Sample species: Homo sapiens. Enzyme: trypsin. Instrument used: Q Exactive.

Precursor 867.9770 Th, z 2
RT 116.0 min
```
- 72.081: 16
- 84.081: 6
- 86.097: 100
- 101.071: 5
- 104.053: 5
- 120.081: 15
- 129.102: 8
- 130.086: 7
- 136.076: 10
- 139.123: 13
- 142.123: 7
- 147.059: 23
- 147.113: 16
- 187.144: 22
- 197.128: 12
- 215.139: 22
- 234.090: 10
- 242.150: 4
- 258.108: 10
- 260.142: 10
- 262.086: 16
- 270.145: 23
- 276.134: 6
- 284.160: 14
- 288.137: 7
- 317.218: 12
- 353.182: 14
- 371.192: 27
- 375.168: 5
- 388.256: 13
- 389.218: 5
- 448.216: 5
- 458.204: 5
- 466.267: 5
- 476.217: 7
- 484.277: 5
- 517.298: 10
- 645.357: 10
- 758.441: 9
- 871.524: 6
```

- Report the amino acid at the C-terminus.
  Lysine [K].

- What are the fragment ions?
  y1: 147.113
y3: 317.218
y4: 388.256
y5: 517.298
y6: 645.357
y7: 758.441
y8: 871.524
b2: 215.139
b4: 476.217
y1-H2O: 129.102
y1-NH3: 130.086
b2-H2O: 197.128
b3-H2O: 284.160
b4-H2O: 458.204
a2: 187.144
SC(+71.04)-CO internal: 234.090
QL internal: 242.150
QE internal: 258.108
C(+71.04)I-CO internal: 260.142
SC(+71.04) internal: 262.086
FQ internal: 276.134
C(+71.04)I internal: 288.137
LQE-H2O internal: 353.182
LQE internal: 371.192
SC(+71.04)I internal: 375.168
IFQ internal: 389.218
LLQE internal: 484.277
imm. K-NH3: 84.081
imm. L/I: 86.097
imm. Q: 101.071
imm. F: 120.081

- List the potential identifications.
  ITSC(+71.04)IFQLLQEAGIK
Reliability: 99%

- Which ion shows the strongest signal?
  Ion imm. L/I is the peak at m/z 86.097: the immonium ion of leucine or isoleucine.

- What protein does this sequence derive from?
  Bifunctional phosphoribosylaminoimidazole carboxylase/phosphoribosylaminoimidazole succinocarboxamide synthetase (PAICS, P22234), residues 60 to 74.

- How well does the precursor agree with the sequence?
  The computed m/z is 867.9766; the error is therefore +0.5 ppm.